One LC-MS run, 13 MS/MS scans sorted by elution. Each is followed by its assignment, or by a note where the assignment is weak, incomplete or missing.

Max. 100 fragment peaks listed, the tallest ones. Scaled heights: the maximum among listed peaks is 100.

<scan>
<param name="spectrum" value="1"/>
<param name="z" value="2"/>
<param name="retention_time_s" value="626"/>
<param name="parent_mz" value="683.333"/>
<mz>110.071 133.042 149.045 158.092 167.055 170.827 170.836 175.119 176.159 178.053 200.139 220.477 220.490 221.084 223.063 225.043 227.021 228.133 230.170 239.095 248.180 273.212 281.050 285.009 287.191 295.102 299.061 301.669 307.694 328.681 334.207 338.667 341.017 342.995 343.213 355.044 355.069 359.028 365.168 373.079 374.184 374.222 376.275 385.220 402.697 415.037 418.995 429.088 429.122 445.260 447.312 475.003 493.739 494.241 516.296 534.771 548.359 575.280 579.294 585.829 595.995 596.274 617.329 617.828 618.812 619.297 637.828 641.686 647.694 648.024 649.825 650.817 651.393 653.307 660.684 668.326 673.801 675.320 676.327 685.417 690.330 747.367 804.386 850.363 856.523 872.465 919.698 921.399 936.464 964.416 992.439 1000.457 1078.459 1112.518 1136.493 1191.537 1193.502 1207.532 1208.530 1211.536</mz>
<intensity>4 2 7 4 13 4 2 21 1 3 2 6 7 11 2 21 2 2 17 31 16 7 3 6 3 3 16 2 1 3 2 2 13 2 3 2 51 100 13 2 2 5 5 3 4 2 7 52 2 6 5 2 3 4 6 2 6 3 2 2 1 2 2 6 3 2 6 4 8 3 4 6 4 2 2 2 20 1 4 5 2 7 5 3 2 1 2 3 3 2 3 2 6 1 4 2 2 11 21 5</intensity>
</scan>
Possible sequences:
- [TMT6plex]-GSAAC[Carbamidomethyl]AGC[Carbamidomethyl]NIR: 0.90
Fragment annotation:
C(cam) immonium 133.042
y1-NH3 158.092
y1 175.119
cleaved tag 230.170
b1 287.191
b2 374.222
y3-NH3 385.220
b3 445.260
b4 516.296
y5 619.297
b5 676.327
y6 690.330
b6 747.367
b7 804.386
y7 850.363
y8 921.399
b8 964.416
y9 992.439
b9 1078.459
b10 1191.537

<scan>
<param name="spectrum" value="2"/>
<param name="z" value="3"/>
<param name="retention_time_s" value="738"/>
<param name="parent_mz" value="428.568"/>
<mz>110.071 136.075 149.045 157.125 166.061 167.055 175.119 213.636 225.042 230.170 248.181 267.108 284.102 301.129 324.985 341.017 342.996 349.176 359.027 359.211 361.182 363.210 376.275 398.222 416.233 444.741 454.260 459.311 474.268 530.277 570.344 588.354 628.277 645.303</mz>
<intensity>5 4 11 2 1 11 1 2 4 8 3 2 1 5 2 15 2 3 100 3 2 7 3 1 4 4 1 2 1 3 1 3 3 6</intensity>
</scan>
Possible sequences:
- [TMT6plex]-SHQDLIGER: 0.75
Fragment annotation:
H immonium 110.071
y1 175.119
cleaved tag 230.170
b4++ 349.176
y3 361.182
b2 454.260
y4 474.268

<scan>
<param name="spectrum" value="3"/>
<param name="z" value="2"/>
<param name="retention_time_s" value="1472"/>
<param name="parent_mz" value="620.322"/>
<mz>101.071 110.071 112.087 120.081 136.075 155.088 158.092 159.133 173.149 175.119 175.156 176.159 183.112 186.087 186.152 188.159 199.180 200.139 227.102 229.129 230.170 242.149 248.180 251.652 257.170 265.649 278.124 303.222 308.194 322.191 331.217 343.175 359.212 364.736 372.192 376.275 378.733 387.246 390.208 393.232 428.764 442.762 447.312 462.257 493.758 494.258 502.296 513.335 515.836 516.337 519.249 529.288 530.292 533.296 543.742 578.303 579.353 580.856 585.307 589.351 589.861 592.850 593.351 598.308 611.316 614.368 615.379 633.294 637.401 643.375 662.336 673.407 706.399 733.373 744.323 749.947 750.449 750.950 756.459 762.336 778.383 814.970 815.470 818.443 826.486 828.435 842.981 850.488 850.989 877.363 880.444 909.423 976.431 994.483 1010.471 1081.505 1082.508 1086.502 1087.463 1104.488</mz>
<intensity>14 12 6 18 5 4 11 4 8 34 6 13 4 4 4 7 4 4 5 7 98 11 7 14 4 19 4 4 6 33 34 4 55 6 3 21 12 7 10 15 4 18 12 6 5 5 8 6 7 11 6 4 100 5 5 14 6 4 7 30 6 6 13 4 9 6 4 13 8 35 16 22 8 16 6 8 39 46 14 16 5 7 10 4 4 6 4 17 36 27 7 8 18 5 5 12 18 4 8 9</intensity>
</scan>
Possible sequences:
- [TMT6plex]-TMAEAFNAR: 0.99
Fragment annotation:
R-NH3 immonium 112.087
F immonium 120.081
y1-NH3 158.092
y1 175.119
y2-NH3 229.129
cleaved tag 230.170
a1 303.222
b1 331.217
y3-NH3 343.175
b2 462.257
b3 533.296
y5 578.303
precursor-H2O++ 611.316
b4 662.336
b5 733.373
y7 778.383
b6 880.444
y8 909.423
b7 994.483

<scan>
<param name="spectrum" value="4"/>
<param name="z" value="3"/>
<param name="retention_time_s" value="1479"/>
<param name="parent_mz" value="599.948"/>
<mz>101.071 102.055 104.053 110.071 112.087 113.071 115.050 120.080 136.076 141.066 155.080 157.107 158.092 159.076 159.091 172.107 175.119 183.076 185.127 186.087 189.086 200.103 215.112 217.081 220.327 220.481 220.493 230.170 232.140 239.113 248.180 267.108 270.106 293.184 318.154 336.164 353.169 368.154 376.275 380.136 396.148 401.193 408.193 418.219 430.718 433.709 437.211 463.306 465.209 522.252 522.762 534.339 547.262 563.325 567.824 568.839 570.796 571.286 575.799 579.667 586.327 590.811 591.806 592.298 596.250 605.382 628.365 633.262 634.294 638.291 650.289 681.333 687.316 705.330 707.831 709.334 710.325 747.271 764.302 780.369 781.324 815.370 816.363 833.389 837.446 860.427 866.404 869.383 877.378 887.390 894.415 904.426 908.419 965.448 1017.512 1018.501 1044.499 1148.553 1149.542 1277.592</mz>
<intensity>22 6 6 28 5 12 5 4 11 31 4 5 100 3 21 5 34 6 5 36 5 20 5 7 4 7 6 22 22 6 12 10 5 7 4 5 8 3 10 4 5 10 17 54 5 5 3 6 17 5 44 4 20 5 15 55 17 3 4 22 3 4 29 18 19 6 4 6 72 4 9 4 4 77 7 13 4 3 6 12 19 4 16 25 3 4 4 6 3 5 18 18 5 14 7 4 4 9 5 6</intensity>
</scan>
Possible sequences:
- NAPTHEMLAQASEWGR: 0.99
Fragment annotation:
Q immonium 101.071
E immonium 102.055
M immonium 104.053
H immonium 110.071
R-NH3 immonium 112.087
internal AS-H2O 141.066
y1-H2O 157.107
a2 158.092
internal AS 159.076
W immonium 159.091
internal AQ-CO 172.107
y1 175.119
internal LA 185.127
b2 186.087
internal SE-CO 189.086
internal AQ 200.103
y2-NH3 215.112
internal SE 217.081
y2 232.140
internal TH 239.113
internal HE 267.108
internal PTH-H2O 318.154
internal PTH 336.164
y6++ 353.169
internal THE 368.154
y3-NH3 401.193
y7-H2O++ 408.193
y3 418.219
internal PTHE 465.209
y4 547.262
internal PTHEM 596.250
b6-NH3 633.262
y5 634.294
b6 650.289
y6-H2O 687.316
y6 705.330
y12++ 707.831
internal PTHEML 709.334
b7-NH3 764.302
b7 781.324
y7-NH3 816.363
y7 833.389
b8-NH3 877.378
b8 894.415
y8 904.426
b9 965.448
y9 1017.512
y10 1148.553
y11 1277.592

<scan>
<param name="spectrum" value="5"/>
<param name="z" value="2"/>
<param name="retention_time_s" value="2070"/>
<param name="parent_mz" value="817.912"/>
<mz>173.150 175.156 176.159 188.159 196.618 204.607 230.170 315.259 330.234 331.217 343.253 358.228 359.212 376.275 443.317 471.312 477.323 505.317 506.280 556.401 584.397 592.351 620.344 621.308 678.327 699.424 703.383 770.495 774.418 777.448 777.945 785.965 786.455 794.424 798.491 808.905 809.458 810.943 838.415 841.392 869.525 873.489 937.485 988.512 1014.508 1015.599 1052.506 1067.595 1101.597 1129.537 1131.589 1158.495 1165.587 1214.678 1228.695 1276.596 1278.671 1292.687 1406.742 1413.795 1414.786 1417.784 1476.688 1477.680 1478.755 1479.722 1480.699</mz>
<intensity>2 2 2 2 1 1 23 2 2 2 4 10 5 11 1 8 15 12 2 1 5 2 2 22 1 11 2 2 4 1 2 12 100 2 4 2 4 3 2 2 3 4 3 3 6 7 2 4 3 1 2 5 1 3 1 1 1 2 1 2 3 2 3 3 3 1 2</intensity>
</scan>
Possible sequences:
- [TMT6plex]-EFDGYW[Oxidation]DTK[TMT6plex]: 0.90
Fragment annotation:
cleaved tag 230.170
a1 331.217
b1 359.212
y1 376.275
y2 477.323
b2 506.280
y3 592.351
b3 621.308
b4 678.327
y4 794.424
precursor-H2O++ 808.905
b5 841.392
y6 1014.508
y7 1129.537
b7 1158.495
y8 1276.596

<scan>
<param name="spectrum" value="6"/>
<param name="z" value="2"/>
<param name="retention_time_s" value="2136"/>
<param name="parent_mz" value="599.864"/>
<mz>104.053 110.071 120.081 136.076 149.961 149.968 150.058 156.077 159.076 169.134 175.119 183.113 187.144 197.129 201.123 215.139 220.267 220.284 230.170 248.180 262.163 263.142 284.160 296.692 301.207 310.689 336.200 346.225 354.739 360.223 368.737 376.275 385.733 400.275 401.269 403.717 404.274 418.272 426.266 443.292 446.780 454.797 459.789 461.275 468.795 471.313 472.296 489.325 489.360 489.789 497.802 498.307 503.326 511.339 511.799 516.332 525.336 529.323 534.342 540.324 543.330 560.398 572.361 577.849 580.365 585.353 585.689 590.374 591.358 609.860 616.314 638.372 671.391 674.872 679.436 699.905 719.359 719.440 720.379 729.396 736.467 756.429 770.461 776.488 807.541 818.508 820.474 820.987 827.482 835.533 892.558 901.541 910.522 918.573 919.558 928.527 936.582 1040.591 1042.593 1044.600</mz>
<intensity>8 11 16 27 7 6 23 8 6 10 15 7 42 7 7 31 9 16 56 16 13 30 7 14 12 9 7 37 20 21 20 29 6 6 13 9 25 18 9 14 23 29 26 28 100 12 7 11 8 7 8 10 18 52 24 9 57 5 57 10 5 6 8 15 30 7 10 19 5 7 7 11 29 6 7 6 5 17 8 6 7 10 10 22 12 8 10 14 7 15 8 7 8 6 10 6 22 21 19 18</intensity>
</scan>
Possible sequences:
- [TMT6plex]-GRPPVVTIM: 0.95
Fragment annotation:
M immonium 104.053
y1 150.058
cleaved tag 230.170
y2 263.142
b4-NH3++ 310.689
b5-NH3++ 360.223
b5++ 368.737
b6++ 418.272
b2-NH3 426.266
b2 443.292
b7-H2O++ 459.789
b7++ 468.795
b8-H2O++ 516.332
b8++ 525.336
b5-NH3 719.440
b5 736.467
y7 756.429
a6 807.541
b6-NH3 818.508
b6 835.533
b7-H2O 918.573
b7-NH3 919.558
b7 936.582

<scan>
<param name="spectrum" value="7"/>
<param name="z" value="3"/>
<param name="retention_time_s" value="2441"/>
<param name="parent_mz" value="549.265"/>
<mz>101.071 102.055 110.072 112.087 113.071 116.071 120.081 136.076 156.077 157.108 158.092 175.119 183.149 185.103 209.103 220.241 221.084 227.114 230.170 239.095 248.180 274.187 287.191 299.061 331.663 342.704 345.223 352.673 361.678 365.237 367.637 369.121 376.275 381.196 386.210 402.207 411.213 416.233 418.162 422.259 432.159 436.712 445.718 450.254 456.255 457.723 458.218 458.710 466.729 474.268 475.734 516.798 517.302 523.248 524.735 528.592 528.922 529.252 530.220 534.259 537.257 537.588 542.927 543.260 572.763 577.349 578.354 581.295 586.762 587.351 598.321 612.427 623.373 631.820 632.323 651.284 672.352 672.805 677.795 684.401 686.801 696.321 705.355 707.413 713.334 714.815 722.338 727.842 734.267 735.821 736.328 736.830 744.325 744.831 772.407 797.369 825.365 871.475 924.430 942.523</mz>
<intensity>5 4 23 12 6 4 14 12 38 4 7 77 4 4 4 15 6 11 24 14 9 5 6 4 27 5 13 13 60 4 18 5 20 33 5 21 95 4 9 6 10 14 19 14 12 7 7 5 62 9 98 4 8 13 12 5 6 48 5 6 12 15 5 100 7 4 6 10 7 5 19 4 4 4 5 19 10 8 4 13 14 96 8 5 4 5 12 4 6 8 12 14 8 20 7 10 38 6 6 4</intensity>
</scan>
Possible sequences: no reliable match

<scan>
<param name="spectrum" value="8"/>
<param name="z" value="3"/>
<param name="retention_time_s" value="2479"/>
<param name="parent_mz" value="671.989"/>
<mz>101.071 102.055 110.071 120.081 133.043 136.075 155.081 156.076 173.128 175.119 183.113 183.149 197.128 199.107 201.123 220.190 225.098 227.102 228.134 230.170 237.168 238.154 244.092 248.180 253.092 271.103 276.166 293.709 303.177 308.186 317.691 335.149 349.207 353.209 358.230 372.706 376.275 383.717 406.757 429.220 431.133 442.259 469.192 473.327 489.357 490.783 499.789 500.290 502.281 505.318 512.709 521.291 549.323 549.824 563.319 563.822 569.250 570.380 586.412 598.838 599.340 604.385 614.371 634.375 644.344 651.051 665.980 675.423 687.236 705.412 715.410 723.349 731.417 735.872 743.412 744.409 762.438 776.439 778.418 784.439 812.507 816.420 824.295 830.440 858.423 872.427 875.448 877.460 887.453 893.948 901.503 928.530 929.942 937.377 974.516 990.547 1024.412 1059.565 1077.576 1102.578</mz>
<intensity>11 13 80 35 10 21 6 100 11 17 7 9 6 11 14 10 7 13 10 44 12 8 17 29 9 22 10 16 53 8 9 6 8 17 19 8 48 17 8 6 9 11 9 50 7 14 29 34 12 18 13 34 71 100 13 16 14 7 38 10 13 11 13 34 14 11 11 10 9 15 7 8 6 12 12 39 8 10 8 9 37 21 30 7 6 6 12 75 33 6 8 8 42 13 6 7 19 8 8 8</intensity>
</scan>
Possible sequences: no confident match

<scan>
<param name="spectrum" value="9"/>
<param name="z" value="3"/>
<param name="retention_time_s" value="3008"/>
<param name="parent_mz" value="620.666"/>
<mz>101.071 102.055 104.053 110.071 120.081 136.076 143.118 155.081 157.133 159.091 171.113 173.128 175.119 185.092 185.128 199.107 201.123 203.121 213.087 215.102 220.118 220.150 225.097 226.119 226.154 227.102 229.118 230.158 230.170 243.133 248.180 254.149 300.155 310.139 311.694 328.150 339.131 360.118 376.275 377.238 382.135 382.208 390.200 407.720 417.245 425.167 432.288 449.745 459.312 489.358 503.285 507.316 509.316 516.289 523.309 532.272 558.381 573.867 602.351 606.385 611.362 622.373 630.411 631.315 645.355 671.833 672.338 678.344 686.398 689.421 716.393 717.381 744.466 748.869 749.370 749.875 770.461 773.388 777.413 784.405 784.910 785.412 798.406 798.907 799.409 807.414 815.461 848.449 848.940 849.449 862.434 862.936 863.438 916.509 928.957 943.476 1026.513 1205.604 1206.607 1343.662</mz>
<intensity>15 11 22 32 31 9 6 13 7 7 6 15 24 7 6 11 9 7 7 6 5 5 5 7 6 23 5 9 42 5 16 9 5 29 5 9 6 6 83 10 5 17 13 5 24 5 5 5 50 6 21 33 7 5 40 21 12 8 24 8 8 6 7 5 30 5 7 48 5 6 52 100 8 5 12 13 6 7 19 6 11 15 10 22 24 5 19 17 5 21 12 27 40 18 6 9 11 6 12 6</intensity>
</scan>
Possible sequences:
- [TMT6plex]-C[Carbamidomethyl]LVDPETVALDLER as its M+1 isotope: 0.99
Fragment annotation:
E immonium 102.055
y1 175.119
cleaved tag 230.170
internal ALD 300.155
internal PET-H2O 310.139
internal PET 328.150
b1 390.200
y3 417.245
b2 503.285
y4 532.272
b3 602.351
y5 645.355
y6 716.393
b4 717.381
y7 815.461
y8 916.509
b6 943.476
b7-H2O 1026.513

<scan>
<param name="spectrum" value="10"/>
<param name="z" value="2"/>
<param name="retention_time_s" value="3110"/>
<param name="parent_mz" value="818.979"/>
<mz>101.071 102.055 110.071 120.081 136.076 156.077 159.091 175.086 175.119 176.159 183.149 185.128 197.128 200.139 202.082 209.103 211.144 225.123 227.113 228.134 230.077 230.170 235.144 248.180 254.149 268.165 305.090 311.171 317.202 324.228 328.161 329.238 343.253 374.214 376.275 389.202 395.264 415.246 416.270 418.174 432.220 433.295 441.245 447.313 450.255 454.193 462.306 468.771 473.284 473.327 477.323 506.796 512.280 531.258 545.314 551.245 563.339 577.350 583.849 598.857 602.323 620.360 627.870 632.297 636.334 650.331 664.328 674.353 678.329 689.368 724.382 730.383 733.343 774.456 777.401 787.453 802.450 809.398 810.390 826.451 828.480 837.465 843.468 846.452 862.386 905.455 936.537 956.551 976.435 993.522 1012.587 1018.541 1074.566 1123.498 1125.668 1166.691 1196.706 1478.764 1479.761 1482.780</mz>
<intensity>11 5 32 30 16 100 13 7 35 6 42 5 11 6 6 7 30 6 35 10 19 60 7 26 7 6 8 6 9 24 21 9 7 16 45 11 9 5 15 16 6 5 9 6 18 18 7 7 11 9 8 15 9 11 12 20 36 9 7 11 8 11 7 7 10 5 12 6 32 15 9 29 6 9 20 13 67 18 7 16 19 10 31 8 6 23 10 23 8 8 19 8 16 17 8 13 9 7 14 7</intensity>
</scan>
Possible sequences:
- [TMT6plex]-VTDSGIPIIALTAH: 0.99
Fragment annotation:
H immonium 110.071
y1 156.077
y2-H2O 209.103
y2 227.113
cleaved tag 230.170
internal GIP 268.165
internal IPI 324.228
y3 328.161
b1 329.238
internal PIIA 395.264
y4 441.245
y5 512.280
b3 545.314
b5 689.368
a6 774.456
b6 802.450
b8 1012.587
b9 1125.668
b10 1196.706

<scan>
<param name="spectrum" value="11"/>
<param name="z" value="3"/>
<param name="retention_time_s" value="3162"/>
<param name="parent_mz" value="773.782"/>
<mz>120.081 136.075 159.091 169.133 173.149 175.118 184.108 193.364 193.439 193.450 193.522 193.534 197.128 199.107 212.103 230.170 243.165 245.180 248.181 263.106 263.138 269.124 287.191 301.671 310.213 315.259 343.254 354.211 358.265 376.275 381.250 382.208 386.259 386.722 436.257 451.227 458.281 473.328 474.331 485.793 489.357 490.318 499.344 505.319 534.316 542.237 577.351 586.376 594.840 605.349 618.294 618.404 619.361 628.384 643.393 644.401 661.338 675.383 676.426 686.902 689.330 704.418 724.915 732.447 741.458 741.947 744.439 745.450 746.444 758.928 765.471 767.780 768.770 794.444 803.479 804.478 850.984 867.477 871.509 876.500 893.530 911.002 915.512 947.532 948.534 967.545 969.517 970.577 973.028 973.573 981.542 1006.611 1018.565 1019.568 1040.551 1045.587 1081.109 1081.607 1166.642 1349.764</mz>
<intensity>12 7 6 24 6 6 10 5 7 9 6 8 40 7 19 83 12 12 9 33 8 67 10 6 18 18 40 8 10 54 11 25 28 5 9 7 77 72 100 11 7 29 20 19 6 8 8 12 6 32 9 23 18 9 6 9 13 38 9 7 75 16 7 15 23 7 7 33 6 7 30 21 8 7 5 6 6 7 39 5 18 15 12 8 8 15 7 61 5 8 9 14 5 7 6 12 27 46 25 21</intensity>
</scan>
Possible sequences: no reliable match

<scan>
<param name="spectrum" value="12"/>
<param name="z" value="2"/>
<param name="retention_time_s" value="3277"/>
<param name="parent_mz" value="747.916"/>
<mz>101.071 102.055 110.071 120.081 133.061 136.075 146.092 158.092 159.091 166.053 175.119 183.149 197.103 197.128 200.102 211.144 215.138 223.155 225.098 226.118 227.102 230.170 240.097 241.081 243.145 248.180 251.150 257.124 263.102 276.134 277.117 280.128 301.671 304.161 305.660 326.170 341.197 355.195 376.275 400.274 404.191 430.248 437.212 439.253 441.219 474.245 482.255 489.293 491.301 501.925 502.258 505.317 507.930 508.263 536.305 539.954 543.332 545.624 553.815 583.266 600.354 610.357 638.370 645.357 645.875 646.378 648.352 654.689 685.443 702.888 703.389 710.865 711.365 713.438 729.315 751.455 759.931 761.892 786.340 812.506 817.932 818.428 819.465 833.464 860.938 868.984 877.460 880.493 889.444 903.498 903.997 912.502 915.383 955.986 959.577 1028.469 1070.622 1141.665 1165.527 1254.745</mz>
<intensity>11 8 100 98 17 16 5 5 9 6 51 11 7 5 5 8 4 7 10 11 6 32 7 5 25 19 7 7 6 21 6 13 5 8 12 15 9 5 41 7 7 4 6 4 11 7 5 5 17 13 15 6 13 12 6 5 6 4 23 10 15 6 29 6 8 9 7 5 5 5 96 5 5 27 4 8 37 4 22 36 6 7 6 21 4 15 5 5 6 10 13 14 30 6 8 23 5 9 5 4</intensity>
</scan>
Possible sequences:
- [TMT6plex]-AEIGIVFQQFN: 0.85
Fragment annotation:
Q immonium 101.071
E immonium 102.055
F immonium 120.081
y1 133.061
cleaved tag 230.170
y2-NH3 263.102
y2 280.128
b2 430.248
b3 543.332
b4 600.354
a5 685.443
b5 713.438
b6 812.506
b7 959.577

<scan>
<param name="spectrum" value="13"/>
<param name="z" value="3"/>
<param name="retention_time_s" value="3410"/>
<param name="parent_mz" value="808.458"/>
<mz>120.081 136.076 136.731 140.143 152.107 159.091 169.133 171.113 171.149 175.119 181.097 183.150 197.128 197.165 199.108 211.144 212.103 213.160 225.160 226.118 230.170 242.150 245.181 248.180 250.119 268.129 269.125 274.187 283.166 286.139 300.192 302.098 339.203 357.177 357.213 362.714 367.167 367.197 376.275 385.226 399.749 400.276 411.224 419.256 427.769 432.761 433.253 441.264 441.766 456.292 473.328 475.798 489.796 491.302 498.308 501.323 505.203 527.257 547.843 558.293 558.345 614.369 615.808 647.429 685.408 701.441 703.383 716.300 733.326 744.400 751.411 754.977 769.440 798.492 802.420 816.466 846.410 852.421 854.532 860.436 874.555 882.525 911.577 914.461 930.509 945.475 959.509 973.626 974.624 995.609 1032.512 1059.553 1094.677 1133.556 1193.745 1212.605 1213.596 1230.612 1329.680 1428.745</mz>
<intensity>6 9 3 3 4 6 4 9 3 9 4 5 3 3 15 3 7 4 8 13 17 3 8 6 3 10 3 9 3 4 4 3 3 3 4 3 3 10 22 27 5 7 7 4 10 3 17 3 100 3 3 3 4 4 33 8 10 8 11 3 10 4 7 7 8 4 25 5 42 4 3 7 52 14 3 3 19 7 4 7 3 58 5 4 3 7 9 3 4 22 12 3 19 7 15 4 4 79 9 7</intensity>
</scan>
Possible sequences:
- [TMT6plex]-GITGPNLIVVPTSVLPNW[Dioxidation]ER: 0.90
Fragment annotation:
W immonium 159.091
internal VP-CO 169.133
internal PT-CO 171.113
y1 175.119
internal PT-H2O 181.097
internal LP-CO 183.150
internal VP 197.128
internal PT 199.108
internal LP 211.144
internal PN 212.103
internal IV 213.160
cleaved tag 230.170
internal PTS-H2O 268.129
internal GPN 269.125
internal PTS 286.139
internal SVL 300.192
y5++ 367.167
b2 400.276
a3 473.328
b3 501.323
y3-NH3 505.203
b4 558.345
y10++ 615.808
y5-NH3 716.300
y5 733.326
b6 769.440
y6 846.410
a7 854.532
b7 882.525
y7 945.475
b8 995.609
y8 1032.512
b9 1094.677
y9 1133.556
b10 1193.745
y10-H2O 1212.605
y10-NH3 1213.596
y10 1230.612
y11 1329.680
y12 1428.745

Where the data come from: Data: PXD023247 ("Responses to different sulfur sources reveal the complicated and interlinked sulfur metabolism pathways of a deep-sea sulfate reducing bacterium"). Sample species: Oceanidesulfovibrio marinus. Recorded for this sample: run type: fraction series; strain: CS1; material: cells. Proteins were proteolysed with trypsin. Precursors were fragmented using HCD; instrument: Q Exactive Plus.